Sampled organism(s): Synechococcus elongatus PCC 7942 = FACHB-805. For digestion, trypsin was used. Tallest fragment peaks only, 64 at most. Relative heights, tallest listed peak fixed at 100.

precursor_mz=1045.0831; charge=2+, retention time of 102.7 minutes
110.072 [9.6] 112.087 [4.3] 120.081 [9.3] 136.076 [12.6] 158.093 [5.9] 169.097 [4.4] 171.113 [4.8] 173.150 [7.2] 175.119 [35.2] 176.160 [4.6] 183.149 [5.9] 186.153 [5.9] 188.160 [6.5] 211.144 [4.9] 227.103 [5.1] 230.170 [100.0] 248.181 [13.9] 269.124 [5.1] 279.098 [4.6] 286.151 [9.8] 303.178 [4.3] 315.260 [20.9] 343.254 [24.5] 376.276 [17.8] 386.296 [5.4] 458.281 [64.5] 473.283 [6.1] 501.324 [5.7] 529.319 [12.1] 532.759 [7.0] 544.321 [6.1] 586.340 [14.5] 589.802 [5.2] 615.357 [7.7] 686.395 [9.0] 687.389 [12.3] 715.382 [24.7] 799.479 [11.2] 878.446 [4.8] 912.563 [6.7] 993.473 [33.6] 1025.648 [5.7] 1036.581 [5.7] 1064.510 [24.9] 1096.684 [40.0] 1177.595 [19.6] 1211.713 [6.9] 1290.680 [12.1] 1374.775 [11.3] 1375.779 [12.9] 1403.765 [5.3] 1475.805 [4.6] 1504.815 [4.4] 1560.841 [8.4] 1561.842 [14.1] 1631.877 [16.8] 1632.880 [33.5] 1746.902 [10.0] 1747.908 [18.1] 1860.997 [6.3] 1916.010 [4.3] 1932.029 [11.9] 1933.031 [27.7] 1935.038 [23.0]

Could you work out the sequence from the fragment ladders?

A precursor at m/z 1045.0831 with charge 2+ means a neutral mass of 2088.152 Da.

The y series is read from the C-terminus and starts from water plus a proton (19.018):
y1 175.119: +156.101 = R
y2 303.178: +128.059 = Q
y4 473.283: +170.105 = a gap consistent with A + V, or G + L/I
y5 544.321: +71.038 = A
y6 615.357: +71.036 = A
y7 686.395: +71.038 = A
y8 799.479: +113.084 = L/I
y9 912.563: +113.084 = L/I
y10 1025.648: +113.085 = L/I
y11 1096.684: +71.036 = A
y12 1211.713: +115.029 = D
y13 1374.775: +163.062 = Y
y 1560.841: +186.066 = a gap consistent with W, or A + D, or E + G
y 1631.877: +71.036 = A
y 1746.902: +115.025 = D
Step from the last y ion to MH+: 342.26 = L/I with the terminal +229.16

Take a proton (1.007) as the start and read the b series from the N-terminus:
b1 343.254: +342.247 = L/I with the terminal +229.16
b2 458.281: +115.027 = D
b3 529.319: +71.038 = A
b4 586.340: +57.021 = G
b5 715.382: +129.042 = E
b6 878.446: +163.064 = Y
b7 993.473: +115.027 = D
b8 1064.510: +71.037 = A
b9 1177.595: +113.085 = L/I
b10 1290.680: +113.085 = L/I
b11 1403.765: +113.085 = L/I

So far the sequence reads [TMT6plex]-LDAGEYDALLLAAA{170.105}QR, with masses in place of the unread parts. L is written for L/I.

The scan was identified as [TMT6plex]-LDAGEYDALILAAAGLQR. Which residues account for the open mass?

Gap 170.105 -> GL (170.106)
Its calculated mass is 2088.142 Da, and the precursor gives 2088.152.

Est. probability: 0.99
Annotated peaks: [(175.119, "y1 +R"), (303.178, "y2 +Q"), (473.283, "y4 +GL"), (544.321, "y5 +A"), (615.357, "y6 +A"), (686.395, "y7 +A"), (799.479, "y8 +L"), (912.563, "y9 +I"), (1025.648, "y10 +L"), (1096.684, "y11 +A"), (1211.713, "y12 +D"), (1374.775, "y13 +Y"), (1560.841, "y15 +GE"), (1631.877, "y16 +A"), (1746.902, "y17 +D"), (343.254, "b1 +[TMT6plex]-L"), (458.281, "b2 +D"), (529.319, "b3 +A"), (586.340, "b4 +G"), (715.382, "b5 +E"), (878.446, "b6 +Y"), (993.473, "b7 +D"), (1064.510, "b8 +A"), (1177.595, "b9 +L"), (1290.680, "b10 +I"), (1403.765, "b11 +L"), (158.093, "y1-NH3"), (286.151, "y2-NH3"), (315.260, "a1"), (501.324, "a3"), (687.389, "a5"), (171.113, "int. GL"), (279.098, "int. YD"), (112.087, "R-NH3 immonium"), (136.076, "Y immonium"), (230.170, "intact tag"), (1375.779, "y13 13C"), (1561.842, "y15 13C"), (1747.908, "y17 13C")]